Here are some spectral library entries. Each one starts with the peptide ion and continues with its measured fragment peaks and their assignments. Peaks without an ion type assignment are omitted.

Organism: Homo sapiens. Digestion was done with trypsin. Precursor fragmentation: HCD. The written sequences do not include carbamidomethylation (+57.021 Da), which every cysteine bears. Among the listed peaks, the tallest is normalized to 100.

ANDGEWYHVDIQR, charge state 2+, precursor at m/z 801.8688
peak 159.092 I=21.29 (Imm-W)
peak 175.119 I=35.51 (y1)
peak 186.088 I=9.85 (b2)
peak 230.077 I=8.23 (int(ND))
peak 301.116 I=8.54 (b3)
peak 303.178 I=16.22 (y2)
peak 384.211 I=19.25 (y6²⁺)
peak 416.144 I=9.41 (int(NDGE))
peak 416.260 I=45.04 (y3)
peak 487.186 I=17.59 (b5)
peak 531.288 I=40.00 (y4)
peak 630.355 I=47.25 (y5)
peak 651.812 I=16.00 (y10²⁺)
peak 656.234 I=7.70 (b6-NH3)
peak 673.261 I=9.77 (b6)
peak 709.325 I=13.86 (y11²⁺)
peak 767.416 I=100.00 (y6)
peak 792.862 I=9.33 (prec-H2O²⁺)
peak 930.478 I=81.10 (y7)
peak 945.388 I=8.54 (a8)
peak 973.376 I=11.86 (b8)
peak 1116.560 I=53.51 (y8)
peak 1245.607 I=10.36 (y9)
peak 1302.604 I=11.04 (y10)
peak 1417.635 I=12.06 (y11)
Match probability: 0.99

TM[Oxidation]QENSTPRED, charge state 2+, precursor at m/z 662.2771
peak 101.071 I=16.47 (Imm-Q)
peak 185.092 I=24.27 (b2-CH4SO)
peak 231.080 I=6.76 (b2-H2O)
peak 249.090 I=65.19 (b2)
peak 258.109 I=7.81 (int(QE))
peak 276.102 I=7.32 (int(M[Oxidation]Q))
peak 313.151 I=7.37 (b3-CH4SO)
peak 377.150 I=13.37 (b3)
peak 499.214 I=10.53 (y4-NH3)
peak 506.192 I=9.62 (b4)
peak 516.241 I=83.35 (y4)
peak 529.233 I=16.11 (y9-H2O²⁺)
peak 617.289 I=25.93 (y5)
peak 630.282 I=17.35 (prec-CH4SO²⁺)
peak 704.322 I=42.11 (y6)
peak 801.338 I=6.88 (y7-NH3)
peak 818.363 I=71.73 (y7)
peak 929.401 I=6.69 (y8-H2O)
peak 947.407 I=59.13 (y8)
peak 1057.453 I=14.07 (y9-H2O)
peak 1058.441 I=45.68 (y9-NH3)
peak 1075.465 I=100.00 (y9)
Match probability: 0.99

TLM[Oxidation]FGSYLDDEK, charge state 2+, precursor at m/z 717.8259
peak 102.055 I=19.49 (Imm-E)
peak 104.053 I=12.56 (Imm-M)
peak 120.081 I=100.00 (Imm-F)
peak 129.102 I=54.49 (y1-H2O)
peak 130.086 I=43.29 (y1-NH3)
peak 136.076 I=26.71 (Imm-Y)
peak 147.113 I=68.75 (y1)
peak 187.144 I=72.51 (a2)
peak 215.139 I=23.14 (b2)
peak 258.146 I=15.48 (y2-H2O)
peak 276.158 I=11.70 (y2)
peak 362.176 I=12.61 (b3)
peak 391.184 I=13.21 (y3)
peak 506.215 I=16.64 (y4)
peak 619.295 I=14.75 (y5)
peak 782.361 I=11.56 (y6)
peak 869.395 I=17.53 (y7)
peak 926.408 I=46.63 (y8)
peak 1073.480 I=55.13 (y9)
peak 1156.518 I=21.45 (y10-CH4SO)
peak 1220.512 I=19.53 (y10)
Match probability: 0.99

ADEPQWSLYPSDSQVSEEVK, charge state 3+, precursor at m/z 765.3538
peak 159.076 I=12.03 (a2)
peak 173.129 I=15.06 (int(SL-CO))
peak 185.092 I=15.93 (int(PS))
peak 187.072 I=25.77 (b2)
peak 187.108 I=31.20 (int(VS))
peak 201.123 I=20.90 (int(SL))
peak 226.118 I=59.53 (int(PQ))
peak 246.181 I=27.75 (y2)
peak 300.118 I=19.43 (int(PSD))
peak 412.197 I=20.49 (int(PQW))
peak 515.213 I=16.05 (int(PSDSQ))
peak 591.298 I=53.95 (y5)
peak 602.788 I=79.94 (y11²⁺)
peak 614.280 I=21.19 (int(PSDSQV))
peak 684.320 I=12.96 (y12²⁺)
peak 690.368 I=35.75 (y6)
peak 727.303 I=16.08 (b6)
peak 905.453 I=33.26 (y8)
peak 909.411 I=13.78 (b8-H2O)
peak 1020.492 I=33.48 (y9)
peak 1090.489 I=15.57 (b9)
peak 1107.520 I=48.24 (y10)
peak 1186.555 I=19.96 (y11-H2O)
peak 1204.566 I=100.00 (y11)
Match probability: 0.99